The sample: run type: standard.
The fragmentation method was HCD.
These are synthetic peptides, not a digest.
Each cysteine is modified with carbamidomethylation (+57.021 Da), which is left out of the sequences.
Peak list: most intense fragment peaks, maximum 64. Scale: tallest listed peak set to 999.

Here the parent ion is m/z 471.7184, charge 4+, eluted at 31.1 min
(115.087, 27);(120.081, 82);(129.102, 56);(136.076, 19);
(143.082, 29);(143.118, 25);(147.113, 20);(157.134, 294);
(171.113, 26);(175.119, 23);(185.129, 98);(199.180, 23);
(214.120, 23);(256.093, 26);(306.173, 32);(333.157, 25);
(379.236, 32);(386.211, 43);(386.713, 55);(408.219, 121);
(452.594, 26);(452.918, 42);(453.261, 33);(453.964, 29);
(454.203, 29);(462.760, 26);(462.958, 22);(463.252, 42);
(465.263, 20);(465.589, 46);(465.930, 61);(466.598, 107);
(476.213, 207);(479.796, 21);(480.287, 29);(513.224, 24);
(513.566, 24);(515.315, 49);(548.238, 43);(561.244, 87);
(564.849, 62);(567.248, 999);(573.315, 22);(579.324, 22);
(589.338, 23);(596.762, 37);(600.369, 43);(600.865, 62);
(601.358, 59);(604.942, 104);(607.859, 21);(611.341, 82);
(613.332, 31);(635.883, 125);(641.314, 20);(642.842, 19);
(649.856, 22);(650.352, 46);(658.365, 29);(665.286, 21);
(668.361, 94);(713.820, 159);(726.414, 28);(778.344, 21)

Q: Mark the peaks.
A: 120.081 -> F immonium, 136.076 -> Y immonium, 143.118 -> int(LG-CO), 157.134 -> a2, 171.113 -> int(LG), 175.119 -> y1, 185.129 -> b2, 476.213 -> y10^3+, 548.238 -> y12^3+, 567.248 -> y13^3+, 596.762 -> y8^2+, 604.942 -> y14^3+, 665.286 -> y9^2+, 713.820 -> y10^2+, 778.344 -> y11^2+

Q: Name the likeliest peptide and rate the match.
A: ALGSEPHFFDRCYER
How sure: very strong, 99%

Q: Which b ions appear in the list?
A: b2.

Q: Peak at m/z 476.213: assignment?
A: m/z 476.213, ion y10^3+, the last 10 residues (PHFFDRCYER), charge 3+.